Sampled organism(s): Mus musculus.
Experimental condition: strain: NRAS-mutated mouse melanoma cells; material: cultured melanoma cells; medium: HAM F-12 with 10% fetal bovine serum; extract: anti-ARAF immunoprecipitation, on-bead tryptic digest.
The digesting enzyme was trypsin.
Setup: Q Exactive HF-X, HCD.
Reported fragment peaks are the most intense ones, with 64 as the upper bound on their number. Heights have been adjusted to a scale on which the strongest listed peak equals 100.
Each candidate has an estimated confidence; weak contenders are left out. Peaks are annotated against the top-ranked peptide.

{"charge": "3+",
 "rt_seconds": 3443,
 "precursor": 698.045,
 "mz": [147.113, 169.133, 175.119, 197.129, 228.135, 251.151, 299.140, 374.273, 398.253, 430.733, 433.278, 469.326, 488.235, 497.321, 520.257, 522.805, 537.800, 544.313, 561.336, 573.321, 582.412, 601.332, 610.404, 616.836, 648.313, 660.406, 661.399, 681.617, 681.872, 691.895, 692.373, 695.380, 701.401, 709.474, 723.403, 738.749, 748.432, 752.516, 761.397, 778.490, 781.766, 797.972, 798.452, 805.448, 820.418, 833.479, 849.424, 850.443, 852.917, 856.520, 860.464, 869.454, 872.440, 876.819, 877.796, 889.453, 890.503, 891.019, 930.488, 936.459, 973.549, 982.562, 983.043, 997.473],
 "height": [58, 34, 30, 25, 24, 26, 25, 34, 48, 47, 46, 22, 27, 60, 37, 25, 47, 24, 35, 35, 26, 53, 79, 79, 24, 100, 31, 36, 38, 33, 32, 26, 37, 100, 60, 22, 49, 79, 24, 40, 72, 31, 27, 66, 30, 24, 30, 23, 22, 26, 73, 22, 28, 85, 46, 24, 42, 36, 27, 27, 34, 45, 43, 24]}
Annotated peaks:
* 147.113 = y(1)
* 374.273 = y(3)
* 723.403 = y(6)
* 973.549 = y(8)
* 537.800 = y(9)++
* 573.321 = y(10)++
* 398.253 = b(3)
* 497.321 = b(4)
* 610.404 = b(5)
* 709.474 = b(6)
* 860.464 = b(7)
* 430.733 = b(7)++
* 616.836 = b(11)++
* 469.326 = a(4)
* 582.412 = a(5)
* 692.373 = prec-NH3+++
Possible peptides:
1. RLQVIVC[+47.9847]SATLHSFDVKK - 0.90
Mods: trioxidation on C7 | Theoretical neutral mass: 2091.1147 Da | Intensity explained: 32% | Backbone bonds with an ion: 12 of 17 | Species: Mus musculus